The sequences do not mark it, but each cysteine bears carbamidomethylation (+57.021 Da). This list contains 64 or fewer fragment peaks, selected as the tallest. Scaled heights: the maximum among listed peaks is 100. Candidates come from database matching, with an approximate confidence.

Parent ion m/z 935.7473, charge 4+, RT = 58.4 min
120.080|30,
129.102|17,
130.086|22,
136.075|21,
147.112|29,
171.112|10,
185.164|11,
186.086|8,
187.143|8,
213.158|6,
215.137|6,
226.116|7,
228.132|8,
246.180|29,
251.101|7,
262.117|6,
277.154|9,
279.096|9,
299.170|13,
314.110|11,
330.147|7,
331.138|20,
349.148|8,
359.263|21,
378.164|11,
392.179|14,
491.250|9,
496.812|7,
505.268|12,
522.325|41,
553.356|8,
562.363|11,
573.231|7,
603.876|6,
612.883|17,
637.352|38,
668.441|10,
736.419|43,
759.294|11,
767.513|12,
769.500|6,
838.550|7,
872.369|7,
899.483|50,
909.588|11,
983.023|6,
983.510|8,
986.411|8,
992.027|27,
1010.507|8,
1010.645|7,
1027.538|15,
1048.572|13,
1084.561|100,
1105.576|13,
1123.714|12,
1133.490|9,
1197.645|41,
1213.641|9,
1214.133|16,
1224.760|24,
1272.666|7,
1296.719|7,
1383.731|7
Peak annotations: 147.112: y1+ +K, 246.180: y2+ +V, 359.263: y3+ +L, 522.325: y4+ +Y, 637.352: y5+ +D, 736.419: y6+ +V, 899.483: y7+ +Y, 1027.538: y8+ +Q, 1084.561: y9+ +G, 1197.645: y10+ +I, 1296.719: y11+ +V, 129.102: b2++ +KK, 668.441: b6+, 767.513: b7+ +V, 838.550: b8+ +A, 909.588: b9+ +A, 1123.714: b11+ +TI, 562.363: b11++, 1224.760: b12+ +T, 612.883: b12++, 992.027: b19++, 1048.572: b20++ +I, 130.086: y1-NH3+, 1010.507: y8-NH3+, 505.268: y8-H2O++, 496.812: b10-H2O++, 553.356: b11-H2O++, 603.876: b12-H2O++, 983.023: b19-H2O++, 983.510: b19-NH3++, 1213.641: b23-H2O++, 1214.133: b23-NH3++, 171.112: internal-GL, 185.164: internal-LV-CO, 186.086: internal-QG, 187.143: internal-TI-CO, 213.158: internal-LV, 215.137: internal-TI, 228.132: internal-IN, 251.101: internal-DY-CO, 262.117: internal-NF, 277.154: internal-YL, 279.096: internal-DY, 299.170: internal-LQG, 330.147: internal-TPM, 331.138: internal-NFS-H2O, 349.148: internal-NFS, 378.164: internal-YVD, 392.179: internal-DYL, 491.250: internal-VDYL, 573.231: internal-PMTEN, 120.080: immonium F, 136.075: immonium Y
Possible identities:
1. KKLQGLVAATITPMTENGEINFSVIGQYVDYLVK [very high]
Monoisotopic mass: 3738.9906 Da; Error: -8.2 ppm; Intensity explained: 91%; Protein: N-acetylneuraminate lyase (NPL, Q9BXD5); Taxon: Homo sapiens; Order taken from the database: L3-L6, T10-I11, P13-E19, N21-S23

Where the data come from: The specimen is from Homo sapiens. The enzyme used for digestion was trypsin. Method used for fragmentation: HCD.